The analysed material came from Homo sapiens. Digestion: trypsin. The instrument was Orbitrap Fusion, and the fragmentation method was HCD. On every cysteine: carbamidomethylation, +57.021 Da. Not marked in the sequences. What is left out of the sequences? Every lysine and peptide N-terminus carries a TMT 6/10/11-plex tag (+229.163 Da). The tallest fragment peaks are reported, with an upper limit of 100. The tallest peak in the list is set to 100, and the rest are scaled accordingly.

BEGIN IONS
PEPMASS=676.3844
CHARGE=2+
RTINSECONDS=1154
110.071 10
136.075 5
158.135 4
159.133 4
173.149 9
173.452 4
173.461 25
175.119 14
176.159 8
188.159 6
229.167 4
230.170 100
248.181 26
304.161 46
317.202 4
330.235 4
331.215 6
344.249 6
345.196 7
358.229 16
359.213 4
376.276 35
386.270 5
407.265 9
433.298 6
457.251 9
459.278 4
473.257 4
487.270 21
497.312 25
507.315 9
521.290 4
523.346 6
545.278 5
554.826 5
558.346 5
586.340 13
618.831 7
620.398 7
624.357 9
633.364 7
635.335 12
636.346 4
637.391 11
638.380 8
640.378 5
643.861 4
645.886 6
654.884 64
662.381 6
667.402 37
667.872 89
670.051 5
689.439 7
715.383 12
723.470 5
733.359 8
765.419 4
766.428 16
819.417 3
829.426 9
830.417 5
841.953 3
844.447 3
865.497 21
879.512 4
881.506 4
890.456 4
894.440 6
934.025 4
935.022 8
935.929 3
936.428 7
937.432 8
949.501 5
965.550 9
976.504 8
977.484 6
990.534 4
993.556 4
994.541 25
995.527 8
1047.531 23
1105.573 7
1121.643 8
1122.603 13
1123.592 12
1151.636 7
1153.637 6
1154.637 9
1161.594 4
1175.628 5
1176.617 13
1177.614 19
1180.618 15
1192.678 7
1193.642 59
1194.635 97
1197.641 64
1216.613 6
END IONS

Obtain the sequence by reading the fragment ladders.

For the precursor at m/z 676.3844 in charge state 2+, the neutral mass is 1350.754 Da.

y series, C-terminal end first, starting from the mass of water plus a proton (19.018):
y1 376.276: +357.258 = K(+229.16)
y2 523.346: +147.070 = F
y3 637.391: +114.045 = N
y4 766.428: +129.037 = E
y5 865.497: +99.069 = V
y6 994.541: +129.044 = E
Last y -> MH+ (whole peptide): 357.22 = Q with the terminal +229.16

b series, read from the N-terminus, beginning at a proton (1.007):
b1 358.229: +357.222 = Q with the terminal +229.16
b2 487.270: +129.041 = E
b3 586.340: +99.070 = V
b4 715.383: +129.043 = E
b5 829.426: +114.043 = N
b6 976.504: +147.078 = F
Last b ion to MH+ minus water: 357.25 = K(+229.16)

The peptide matched here is QEVENFK; its mass is calculated as 1350.755 Da.

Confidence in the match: 0.99
Marked peaks: 230.170 intact tag | 667.872 p-NH3++ | 376.276 y1 | 994.541 y6 | 487.270 b2 | 865.497 y5 | 358.229 b1 | 766.428 y4 | 586.340 b3 | 715.383 b4 | 637.391 y3 | 829.426 b5 | 976.504 b6 | 523.346 y2 | 558.346 a3 | 459.278 a2 | 330.235 a1